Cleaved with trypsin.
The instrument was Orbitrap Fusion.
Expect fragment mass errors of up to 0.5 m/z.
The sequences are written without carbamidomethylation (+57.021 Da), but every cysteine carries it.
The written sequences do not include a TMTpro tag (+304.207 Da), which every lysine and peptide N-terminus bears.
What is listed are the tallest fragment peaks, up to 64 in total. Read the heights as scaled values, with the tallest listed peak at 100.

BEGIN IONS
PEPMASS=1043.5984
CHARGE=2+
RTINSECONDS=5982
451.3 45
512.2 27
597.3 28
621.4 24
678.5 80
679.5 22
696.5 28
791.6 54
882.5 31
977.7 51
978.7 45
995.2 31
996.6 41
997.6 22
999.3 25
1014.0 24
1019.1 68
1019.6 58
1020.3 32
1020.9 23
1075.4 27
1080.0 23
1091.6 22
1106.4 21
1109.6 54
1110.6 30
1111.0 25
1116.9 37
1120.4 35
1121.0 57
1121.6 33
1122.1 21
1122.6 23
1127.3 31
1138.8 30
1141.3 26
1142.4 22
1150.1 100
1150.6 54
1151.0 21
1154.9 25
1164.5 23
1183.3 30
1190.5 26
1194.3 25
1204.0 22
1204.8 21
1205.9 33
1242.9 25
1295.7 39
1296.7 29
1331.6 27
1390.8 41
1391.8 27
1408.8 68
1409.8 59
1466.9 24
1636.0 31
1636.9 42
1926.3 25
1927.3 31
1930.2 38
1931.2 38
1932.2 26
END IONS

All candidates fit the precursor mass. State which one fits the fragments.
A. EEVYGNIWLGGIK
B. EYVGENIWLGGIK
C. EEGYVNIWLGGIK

B, EYVGENIWLGGIK.

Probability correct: 99%
Fragment matches: 451.3: y1 | 597.3: b2 | 621.4: y3 | 678.5: y4 | 679.5: y4 isotope | 696.5: b3 | 791.6: y5 | 882.5: b5 | 977.7: y6 | 996.6: b6 | 997.6: b6 isotope | 1091.6: b7-H2O | 1109.6: b7 | 1110.6: b7 isotope | 1204.8: y8 | 1295.7: b8 | 1296.7: b8 isotope | 1390.8: y10 | 1408.8: b9 | 1409.8: b9 isotope | 1636.0: b12